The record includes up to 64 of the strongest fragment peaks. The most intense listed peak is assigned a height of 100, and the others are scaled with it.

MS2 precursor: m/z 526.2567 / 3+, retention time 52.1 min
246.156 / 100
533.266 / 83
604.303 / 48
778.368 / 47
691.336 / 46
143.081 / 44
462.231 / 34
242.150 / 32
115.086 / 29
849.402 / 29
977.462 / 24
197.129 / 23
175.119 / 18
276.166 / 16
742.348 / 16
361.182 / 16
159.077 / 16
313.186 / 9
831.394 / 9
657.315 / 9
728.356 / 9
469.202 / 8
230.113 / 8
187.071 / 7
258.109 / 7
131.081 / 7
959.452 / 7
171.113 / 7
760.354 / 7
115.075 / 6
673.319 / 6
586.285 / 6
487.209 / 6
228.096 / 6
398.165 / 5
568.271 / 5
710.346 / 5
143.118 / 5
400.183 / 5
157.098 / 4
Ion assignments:
175.119  y1 +R
246.156  y2 +A
361.182  y3 +D
462.231  y4 +T
533.266  y5 +A
604.303  y6 +A
691.336  y7 +S
778.368  y8 +S
849.402  y9 +A
977.462  y11 +GA
143.081  b2 +AA
242.150  b3 +V
313.186  b4 +A
657.315  b8
728.356  b9 +A
673.319  y7-H2O
760.354  y8-H2O
831.394  y9-H2O
959.452  y11-H2O
710.346  b9-H2O
115.086  a2
131.081  int. TG-CO
143.118  int. AV-CO
159.077  int. TG
171.113  int. AV
187.071  int. AD
230.113  int. ATG
258.109  int. ADA
Top candidate: AAVADATGAASSAATDAR, highly likely
Mods: none; Theoretical neutral mass: 1575.7489 Da; Precursor mass error: -0.4 ppm; Cleavages seen: 14 of 17; Source protein: Uncharacterized protein (CHLRE_06g263250v5, A0A2K3DMT2); Neutral mass: 1575.748 Da; Order taken from the database: D5-T7

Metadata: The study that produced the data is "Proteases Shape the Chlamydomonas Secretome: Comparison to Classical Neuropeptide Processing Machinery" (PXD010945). Organism of origin: Chlamydomonas reinhardtii. Soluble mating secretome separated by SDS-PAGE, gel slices in-gel digested with trypsin; nanoUPLC C18 reversed-phase, 3-35% acetonitrile gradient, Orbitrap Fusion DDA; Mascot search. Conditions of this sample: material: soluble secretome of mating gametes; extract: SDS-PAGE gel slice, tryptic digest. Proteins were subjected to digestion with trypsin. Instrument used: Orbitrap Fusion.